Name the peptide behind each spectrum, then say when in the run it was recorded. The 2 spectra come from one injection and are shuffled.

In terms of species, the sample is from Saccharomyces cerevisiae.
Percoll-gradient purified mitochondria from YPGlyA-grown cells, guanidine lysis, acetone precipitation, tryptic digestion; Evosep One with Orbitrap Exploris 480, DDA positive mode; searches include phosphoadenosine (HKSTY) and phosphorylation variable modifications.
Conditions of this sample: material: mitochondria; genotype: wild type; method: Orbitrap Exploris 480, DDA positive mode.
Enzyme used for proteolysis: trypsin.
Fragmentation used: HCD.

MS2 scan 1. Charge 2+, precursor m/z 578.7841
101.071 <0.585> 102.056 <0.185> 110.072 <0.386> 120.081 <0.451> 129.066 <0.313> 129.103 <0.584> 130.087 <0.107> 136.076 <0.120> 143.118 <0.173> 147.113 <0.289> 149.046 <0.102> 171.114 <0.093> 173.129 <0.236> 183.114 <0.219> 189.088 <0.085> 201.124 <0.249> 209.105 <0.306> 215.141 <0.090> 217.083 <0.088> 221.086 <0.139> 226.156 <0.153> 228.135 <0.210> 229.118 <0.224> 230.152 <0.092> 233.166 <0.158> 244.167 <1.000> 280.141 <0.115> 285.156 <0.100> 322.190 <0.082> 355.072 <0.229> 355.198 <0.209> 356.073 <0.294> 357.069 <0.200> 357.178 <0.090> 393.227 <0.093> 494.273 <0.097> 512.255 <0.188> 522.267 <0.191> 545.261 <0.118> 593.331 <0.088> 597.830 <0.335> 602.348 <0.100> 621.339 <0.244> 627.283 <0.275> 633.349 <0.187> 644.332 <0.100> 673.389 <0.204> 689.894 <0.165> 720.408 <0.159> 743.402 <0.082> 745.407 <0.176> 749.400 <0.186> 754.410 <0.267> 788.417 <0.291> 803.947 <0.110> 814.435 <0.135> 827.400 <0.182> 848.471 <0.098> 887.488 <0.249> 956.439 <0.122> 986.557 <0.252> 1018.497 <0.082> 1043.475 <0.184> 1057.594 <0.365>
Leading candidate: LSESLN[+0.9840]SFMK
Est. probability: 0.99
Fragment ions:
147.113	y1
512.255	y4
627.283	y5
827.400	y7
956.439	y8
1043.475	y9
201.124	b2
129.103	y1-H2O
130.087	y1-NH3
183.114	b2-H2O
173.129	a2
102.056	imm E
120.081	imm F
Retention time: 41.5 min

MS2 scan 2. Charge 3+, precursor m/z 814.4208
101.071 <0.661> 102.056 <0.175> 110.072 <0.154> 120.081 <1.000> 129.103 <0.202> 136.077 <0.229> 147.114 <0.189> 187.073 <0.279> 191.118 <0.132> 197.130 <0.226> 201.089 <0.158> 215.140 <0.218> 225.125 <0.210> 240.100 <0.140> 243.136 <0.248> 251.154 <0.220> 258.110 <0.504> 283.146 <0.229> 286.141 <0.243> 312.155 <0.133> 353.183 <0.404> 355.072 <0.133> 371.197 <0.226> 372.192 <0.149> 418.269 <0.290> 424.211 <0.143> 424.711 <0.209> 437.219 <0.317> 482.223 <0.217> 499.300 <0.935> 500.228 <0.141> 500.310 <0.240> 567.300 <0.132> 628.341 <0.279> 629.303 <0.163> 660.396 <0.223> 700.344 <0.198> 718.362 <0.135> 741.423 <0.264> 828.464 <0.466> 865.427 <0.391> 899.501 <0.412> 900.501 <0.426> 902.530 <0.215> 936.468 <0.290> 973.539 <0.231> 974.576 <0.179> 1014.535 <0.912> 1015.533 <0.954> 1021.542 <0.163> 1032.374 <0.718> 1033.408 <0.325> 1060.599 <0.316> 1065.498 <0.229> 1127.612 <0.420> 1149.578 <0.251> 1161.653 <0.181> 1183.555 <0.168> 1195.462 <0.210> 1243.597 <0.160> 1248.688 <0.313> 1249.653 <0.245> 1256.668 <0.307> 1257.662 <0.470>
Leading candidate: IHADPPSFAEQSTSAEILETGIK
Est. probability: 0.90
Fragment ions:
147.114	y1
418.269	y4
660.396	y6
902.530	y8
1060.599	y10
1161.653	y11
1248.688	y12
251.154	b2
437.219	b4
718.362	b7
865.427	b8
936.468	b9
1065.498	b10
129.103	y1-H2O
700.344	b7-H2O
424.211	b8-H2O++
629.303	int PPSFAE
101.071	imm Q
102.056	imm E
110.072	imm H
120.081	imm F
Retention time: 53.9 min